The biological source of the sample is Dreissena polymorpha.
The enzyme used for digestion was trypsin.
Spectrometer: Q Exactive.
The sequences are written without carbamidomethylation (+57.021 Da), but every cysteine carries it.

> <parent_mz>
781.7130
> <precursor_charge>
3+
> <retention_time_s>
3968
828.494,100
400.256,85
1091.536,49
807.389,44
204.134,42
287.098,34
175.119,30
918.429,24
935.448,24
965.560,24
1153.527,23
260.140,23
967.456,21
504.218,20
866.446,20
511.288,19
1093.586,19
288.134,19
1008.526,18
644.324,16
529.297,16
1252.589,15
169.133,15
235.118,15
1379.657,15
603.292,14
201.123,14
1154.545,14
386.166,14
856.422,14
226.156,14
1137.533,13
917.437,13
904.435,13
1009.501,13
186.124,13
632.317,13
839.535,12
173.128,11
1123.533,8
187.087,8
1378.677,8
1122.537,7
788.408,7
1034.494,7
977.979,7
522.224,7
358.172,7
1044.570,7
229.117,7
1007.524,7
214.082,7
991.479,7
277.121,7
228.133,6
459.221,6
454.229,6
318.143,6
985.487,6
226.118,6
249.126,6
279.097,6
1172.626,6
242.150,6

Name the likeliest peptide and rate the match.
{"GTTDFKPGYWVGVQYDEPVGK": "almost certain"}

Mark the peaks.
y2 (204.134) | y4 (400.256) | y5 (529.297) | y6 (644.324) | y7 (807.389) | y8 (935.448) | y10 (1091.536) | b5 (522.224) | b9 (967.456) | b10 (1153.527) | b11 (1252.589) | y2-H2O (186.124) | y5-H2O (511.288) | y8-H2O (917.437) | y8-NH3 (918.429) | y8-H2O++ (459.221) | internal PGY (318.143) | internal PGYWV (603.292)
Probable co-eluting peptide: DGNVLLHEMQIQHPTASLIAR (3+), giving y1 (175.119) | b3 (287.098) | b4 (386.166) | y8 (828.494) | b10 (1137.533) | b12 (1378.677)